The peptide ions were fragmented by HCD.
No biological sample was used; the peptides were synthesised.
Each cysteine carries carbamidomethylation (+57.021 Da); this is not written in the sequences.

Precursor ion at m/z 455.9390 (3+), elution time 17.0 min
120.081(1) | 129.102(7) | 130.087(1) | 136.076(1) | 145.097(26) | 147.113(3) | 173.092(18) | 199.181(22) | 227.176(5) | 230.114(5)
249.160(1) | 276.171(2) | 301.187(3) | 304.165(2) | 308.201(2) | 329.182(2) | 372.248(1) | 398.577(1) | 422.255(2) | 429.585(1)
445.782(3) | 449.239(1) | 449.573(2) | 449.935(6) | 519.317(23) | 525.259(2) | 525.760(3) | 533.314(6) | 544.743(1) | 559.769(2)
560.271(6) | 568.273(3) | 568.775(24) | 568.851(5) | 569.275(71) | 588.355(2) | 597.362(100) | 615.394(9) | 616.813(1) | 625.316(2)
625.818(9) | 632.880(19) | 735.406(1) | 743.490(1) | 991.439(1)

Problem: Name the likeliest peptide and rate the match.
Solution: TAGVFFKPSKRK
Match confidence: 99%

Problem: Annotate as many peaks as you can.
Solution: F immonium at 120.081, y1-H2O at 129.102, y1-NH3 at 130.087, a2 at 145.097, y1 at 147.113, b2 at 173.092, b3 at 230.114, int FK at 276.171, a4 at 301.187, int GVF at 304.165, y5++ at 308.201, b4 at 329.182, y6++ at 372.248, y10+++ at 398.577, y11+++ at 422.255, y7++ at 445.782, parent-H2O+++ at 449.935, y8++ at 519.317, y9++ at 568.851, y10-H2O++ at 588.355, y10++ at 597.362, y5 at 615.394, y11++ at 632.880, y6 at 743.490